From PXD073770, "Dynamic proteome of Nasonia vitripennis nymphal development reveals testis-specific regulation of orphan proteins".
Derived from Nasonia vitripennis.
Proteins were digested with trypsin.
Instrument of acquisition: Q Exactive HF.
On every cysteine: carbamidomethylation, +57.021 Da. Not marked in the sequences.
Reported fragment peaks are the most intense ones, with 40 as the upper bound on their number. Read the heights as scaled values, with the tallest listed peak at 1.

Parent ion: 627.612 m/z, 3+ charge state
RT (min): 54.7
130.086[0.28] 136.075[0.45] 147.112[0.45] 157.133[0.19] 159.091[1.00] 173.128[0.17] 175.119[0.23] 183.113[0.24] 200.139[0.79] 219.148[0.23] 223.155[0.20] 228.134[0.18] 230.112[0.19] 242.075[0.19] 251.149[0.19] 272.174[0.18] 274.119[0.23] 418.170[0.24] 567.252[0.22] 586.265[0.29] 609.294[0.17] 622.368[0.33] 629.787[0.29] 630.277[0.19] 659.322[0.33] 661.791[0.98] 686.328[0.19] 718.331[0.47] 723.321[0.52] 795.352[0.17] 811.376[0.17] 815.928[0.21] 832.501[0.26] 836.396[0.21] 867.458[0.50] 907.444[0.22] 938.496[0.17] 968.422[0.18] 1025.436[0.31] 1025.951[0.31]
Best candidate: GSDWLGDQDAIHYM(+15.99)TR (prob. 0.99)
PTMs: oxidation on M14
Molecular formula: C80H117N23O28S
Matched intensity: 44%
Bond coverage: 7 of 15
Protein match: Succinate dehydrogenase [ubiquinone] flavoprotein subunit, mitochondrial (100119074, A0A7M6UDF0)
Location: 126-141
Species: Nasonia vitripennis
Precursor neutral mass: 1879.814 Da
Stretches of unproven order: G1-D3, G6-D9, A10-I11, Y13-T15
Marked peaks:
130.086[0.28] [?] 136.075[0.45] [immonium Y] 147.112[0.45] [?] 157.133[0.19] [?] 159.091[1.00] [immonium W] 173.128[0.17] [?] 175.119[0.23] [y1] 183.113[0.24] [?] 200.139[0.79] [?] 219.148[0.23] [?] 223.155[0.20] [internal IH-CO] 228.134[0.18] [?] 230.112[0.19] [?] 242.075[0.19] [b3-H2O] 251.149[0.19] [internal IH] 272.174[0.18] [?] 274.119[0.23] [?] 418.170[0.24] [?] 567.252[0.22] [y9-NH3^2] 586.265[0.29] [y4] 609.294[0.17] [?] 622.368[0.33] [?] 629.787[0.29] [?] 630.277[0.19] [?] 659.322[0.33] [y5-CH4SO] 661.791[0.98] [y11^2] 686.328[0.19] [?] 718.331[0.47] [y12^2] 723.321[0.52] [y5] 795.352[0.17] [?] 811.376[0.17] [y13^2] 815.928[0.21] [?] 832.501[0.26] [?] 836.396[0.21] [?] 867.458[0.50] [?] 907.444[0.22] [y7] 938.496[0.17] [?] 968.422[0.18] [?] 1025.436[0.31] [?] 1025.951[0.31] [?]